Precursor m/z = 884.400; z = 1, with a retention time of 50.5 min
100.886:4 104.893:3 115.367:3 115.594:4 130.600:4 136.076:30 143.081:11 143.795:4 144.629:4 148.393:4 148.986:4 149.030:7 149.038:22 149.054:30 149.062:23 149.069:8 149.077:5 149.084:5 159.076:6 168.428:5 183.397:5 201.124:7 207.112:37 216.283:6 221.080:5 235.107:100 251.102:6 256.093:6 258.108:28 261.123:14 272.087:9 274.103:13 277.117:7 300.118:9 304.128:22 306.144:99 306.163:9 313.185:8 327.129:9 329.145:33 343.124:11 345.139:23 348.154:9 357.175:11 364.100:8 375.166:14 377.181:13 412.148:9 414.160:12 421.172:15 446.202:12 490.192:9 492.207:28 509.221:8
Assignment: YAAADSSSL [95%]
Formula: C37H57N9O16
Theoretical neutral mass: 883.3923 Da
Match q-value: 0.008
Protein: Zinc finger protein 64 (ZFP64, Q9NTW7)
Location: 210-218
Matched peaks:
306.163,y3+
235.107,b2+
306.144,b3+
377.181,b4+
492.207,b5+
201.124,y2-H2O+
207.112,a2+
256.093,internal ADS-H2O
258.108,internal AAD
274.103,internal ADS
329.145,internal AAAD
345.139,internal AADS
136.076,Imm-Y

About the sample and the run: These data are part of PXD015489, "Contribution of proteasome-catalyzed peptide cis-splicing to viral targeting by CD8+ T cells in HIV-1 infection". Sample source (organism): Homo sapiens. Sample conditions: strain: CD4.221 HLA-C*03:03 transfectant; material: B cell line cells; treatment: HIV-1 NL4-3 infection; extract: HLA class I-bound peptides (W6/32 immunoprecipitation). These are peptides measured without any protease digest. The mass spectrometer was Orbitrap Fusion Lumos.